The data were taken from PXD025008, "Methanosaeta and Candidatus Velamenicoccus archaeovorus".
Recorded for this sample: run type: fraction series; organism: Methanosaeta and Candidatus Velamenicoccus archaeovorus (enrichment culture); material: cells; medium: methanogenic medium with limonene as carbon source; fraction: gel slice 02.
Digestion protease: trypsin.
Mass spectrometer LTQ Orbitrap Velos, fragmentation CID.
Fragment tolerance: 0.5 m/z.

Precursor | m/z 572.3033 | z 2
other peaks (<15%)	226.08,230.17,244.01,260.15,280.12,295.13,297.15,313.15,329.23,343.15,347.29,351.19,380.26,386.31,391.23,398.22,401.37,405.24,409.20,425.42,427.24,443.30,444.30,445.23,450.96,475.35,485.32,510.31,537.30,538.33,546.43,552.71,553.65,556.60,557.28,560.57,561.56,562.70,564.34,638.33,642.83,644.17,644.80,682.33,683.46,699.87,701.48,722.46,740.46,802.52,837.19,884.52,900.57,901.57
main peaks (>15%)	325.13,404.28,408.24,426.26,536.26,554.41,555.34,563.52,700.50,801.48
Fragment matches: 260.15 y2 | 347.29 y3 | 404.28 y4 | 475.35 y5 | 700.50 y7 | 801.48 y8 | 900.57 y9 | 343.15 b3 | 444.30 b4 | 740.46 b7 | 884.52 b9 | 329.23 y3-18 | 386.31 y4-18 | 682.33 y7-18 | 226.08 b2-18 | 325.13 b3-18 | 426.26 b4-18 | 722.46 b7-18 | 554.41 y6-18 or b5-18 | 563.52 p-18^2 | 405.24 y4 M+1 | 445.23 b4 M+1 | 701.48 y7 M+1 | 802.52 y8 M+1 | 901.57 y9 M+1
Matches: {"ENVTQPAGSIK": "99%"}
Monoisotopic mass: 1142.5932 Da
Precursor error: -1.0 ppm
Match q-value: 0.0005